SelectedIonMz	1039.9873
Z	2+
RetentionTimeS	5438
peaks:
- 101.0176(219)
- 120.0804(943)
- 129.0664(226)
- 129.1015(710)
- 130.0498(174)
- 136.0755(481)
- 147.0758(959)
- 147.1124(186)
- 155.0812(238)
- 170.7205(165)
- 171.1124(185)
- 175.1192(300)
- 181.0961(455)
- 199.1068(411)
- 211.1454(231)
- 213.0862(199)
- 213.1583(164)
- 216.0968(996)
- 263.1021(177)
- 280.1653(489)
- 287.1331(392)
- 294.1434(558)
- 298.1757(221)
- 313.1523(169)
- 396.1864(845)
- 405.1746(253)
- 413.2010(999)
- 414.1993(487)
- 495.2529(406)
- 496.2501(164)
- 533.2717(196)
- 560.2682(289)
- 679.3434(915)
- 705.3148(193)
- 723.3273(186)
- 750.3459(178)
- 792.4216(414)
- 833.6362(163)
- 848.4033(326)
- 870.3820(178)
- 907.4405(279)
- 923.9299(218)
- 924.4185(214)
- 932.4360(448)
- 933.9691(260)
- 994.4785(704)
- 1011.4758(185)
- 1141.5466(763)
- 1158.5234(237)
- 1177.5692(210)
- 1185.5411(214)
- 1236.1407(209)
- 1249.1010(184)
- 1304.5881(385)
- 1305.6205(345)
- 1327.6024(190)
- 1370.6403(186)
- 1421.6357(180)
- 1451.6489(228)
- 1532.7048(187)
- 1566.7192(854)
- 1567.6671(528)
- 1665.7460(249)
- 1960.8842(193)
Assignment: TNPTVDFYFSDIKQEFQ (almost certain)
Error: -1.6 ppm
Explained intensity: 65%
Residues the ladder does not order: T1-N2, D6-Y8, K13-E15
Assigned peaks: 413.20 = int. PTVD, 216.10 = b2+, 147.08 = y1+, 120.08 = imm. F, 679.34 = y5+, 1566.72 = y12+, 396.19 = b4-H2O+, 1141.55 = y9+, 994.48 = y8+, 294.14 = y2+, 280.17 = int. PTV-H2O, 414.20 = b4+, 136.08 = imm. Y, 181.10 = int. PT-H2O, 932.44 = y15++, 792.42 = y6+, 199.11 = int. PT, 495.25 = b5-H2O+, 560.27 = int. PTVDF, 907.44 = y7+, 405.17 = y3-H2O+, 129.07 = y1-H2O+, 298.18 = int. PTV, 923.93 = y15-NH3++, 533.27 = int. KQEF, 1960.88 = y16-NH3+, 723.33 = int. PTVDFY, 171.11 = int. PT-CO, 263.10 = int. DF, 130.05 = y1-NH3+, 313.15 = b3+

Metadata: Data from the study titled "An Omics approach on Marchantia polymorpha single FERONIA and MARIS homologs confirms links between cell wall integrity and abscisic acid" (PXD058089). Origin (species): Marchantia polymorpha. Sample details: run type: fraction series; material: thallus with rhizoids; pooled conditions: Tak-1, Tak-2, Mpfer-1, Mpmri-1; extract: strong cation exchange fractionation; fraction: SCX fraction 7. The proteins underwent trypsin digestion. Measured on Q Exactive Plus (HCD).